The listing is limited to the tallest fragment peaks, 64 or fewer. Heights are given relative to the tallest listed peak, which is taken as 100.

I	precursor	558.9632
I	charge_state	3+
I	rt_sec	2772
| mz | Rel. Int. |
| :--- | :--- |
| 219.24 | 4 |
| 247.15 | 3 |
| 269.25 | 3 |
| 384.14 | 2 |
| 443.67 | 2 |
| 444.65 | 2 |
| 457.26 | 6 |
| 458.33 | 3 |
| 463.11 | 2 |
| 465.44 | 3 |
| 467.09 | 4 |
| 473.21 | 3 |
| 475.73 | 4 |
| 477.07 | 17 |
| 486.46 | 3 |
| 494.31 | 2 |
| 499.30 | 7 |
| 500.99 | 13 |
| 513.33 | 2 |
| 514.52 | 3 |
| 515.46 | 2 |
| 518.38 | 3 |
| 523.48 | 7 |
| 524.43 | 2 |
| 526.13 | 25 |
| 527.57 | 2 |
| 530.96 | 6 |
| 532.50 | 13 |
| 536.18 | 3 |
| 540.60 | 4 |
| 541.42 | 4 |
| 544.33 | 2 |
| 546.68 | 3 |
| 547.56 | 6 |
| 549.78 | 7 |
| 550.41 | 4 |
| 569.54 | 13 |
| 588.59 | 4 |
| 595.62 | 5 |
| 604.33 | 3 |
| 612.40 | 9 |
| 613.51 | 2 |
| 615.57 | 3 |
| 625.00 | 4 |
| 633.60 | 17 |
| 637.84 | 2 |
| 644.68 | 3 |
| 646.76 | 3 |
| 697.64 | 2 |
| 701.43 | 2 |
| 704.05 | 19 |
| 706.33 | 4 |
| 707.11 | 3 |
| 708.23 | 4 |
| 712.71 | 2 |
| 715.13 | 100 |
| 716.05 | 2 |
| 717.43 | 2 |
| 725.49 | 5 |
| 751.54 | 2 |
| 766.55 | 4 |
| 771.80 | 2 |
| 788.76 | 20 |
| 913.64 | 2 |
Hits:
1) VFYQHNRDEVIVR (confidence 99%)
Mods: none
Chemical formula: C75H115N23O21
Matched intensity: 51%
Bond coverage: 7 of 12
From protein: DNA-directed RNA polymerase subunit epsilon (rpoY, Q931U1)
Species: Staphylococcus aureus
Order not shown by the fragments: N6-E9, V10-I11, V12-R13
Peak assignments: 715.13: y11++; 526.13: y12+++; 788.76: y12++; 633.60: y10++; 477.07: y11+++; 569.54: y9++; 500.99: y8++; 219.24: a2; 486.46: y4; 247.15: b2; 701.43: b11++

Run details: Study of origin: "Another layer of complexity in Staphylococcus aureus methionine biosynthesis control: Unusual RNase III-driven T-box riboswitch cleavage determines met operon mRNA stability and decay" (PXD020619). Taxon: Staphylococcus aureus subsp. aureus str. Newman. Enzymatic digestion was performed using trypsin. Precursors were fragmented using CID. Fragment tolerance: 0.5 m/z.